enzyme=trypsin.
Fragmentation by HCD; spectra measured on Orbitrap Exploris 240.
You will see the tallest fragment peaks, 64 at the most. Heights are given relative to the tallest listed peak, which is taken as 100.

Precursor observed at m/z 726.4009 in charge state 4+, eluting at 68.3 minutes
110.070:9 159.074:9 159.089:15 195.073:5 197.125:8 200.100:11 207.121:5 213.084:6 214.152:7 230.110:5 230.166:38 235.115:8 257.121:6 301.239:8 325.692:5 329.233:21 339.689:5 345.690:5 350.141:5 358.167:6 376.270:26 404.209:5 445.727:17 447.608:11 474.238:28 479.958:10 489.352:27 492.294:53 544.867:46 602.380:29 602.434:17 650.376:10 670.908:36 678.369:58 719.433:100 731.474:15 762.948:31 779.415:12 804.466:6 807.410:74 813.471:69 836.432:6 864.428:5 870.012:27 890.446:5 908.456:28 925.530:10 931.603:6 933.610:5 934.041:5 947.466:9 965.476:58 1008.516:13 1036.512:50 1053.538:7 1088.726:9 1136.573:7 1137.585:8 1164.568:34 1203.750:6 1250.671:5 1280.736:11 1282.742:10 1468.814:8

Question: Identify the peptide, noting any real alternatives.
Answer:
  (tmt)-VYWETGAQITSPHDK(tmt)EILK(tmt) | 0.99

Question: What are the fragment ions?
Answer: Imm-H 110.070 | internal TG 159.074 | Imm-W 159.089 | internal AQ 200.100 | internal PH-CO 207.121 | internal TGA 230.110 | intact tag 230.166 | internal PH 235.115 | internal GAQ 257.121 | a1 301.239 | b1 329.233 | internal YW 350.141 | internal TGAQ 358.167 | y1 376.270 | y7(3+) 447.608 | y8(3+) 479.958 | y2 489.352 | b2 492.294 | y5(2+) 544.867 | y6(2+) 602.380 | y3 602.434 | a3 650.376 | y7(2+) 670.908 | b3 678.369 | y8(2+) 719.433 | y4 731.474 | y9(2+) 762.948 | a4 779.415 | y10-H2O(2+) 804.466 | b4 807.410 | y10(2+) 813.471 | internal PHDK(tmt)E 836.432 | y11(2+) 870.012 | b5-H2O 890.446 | b5 908.456 | y12-NH3(2+) 925.530 | y12(2+) 934.041 | b6-H2O 947.466 | b6 965.476 | a7 1008.516 | b7 1036.512 | y5 1088.726 | a8 1136.573 | a8 13C 1137.585 | b8 1164.568 | y6 1203.750

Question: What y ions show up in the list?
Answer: y1, y2, y3, y4, y5, y6, y7, y8, y9, y10, y11 and y12.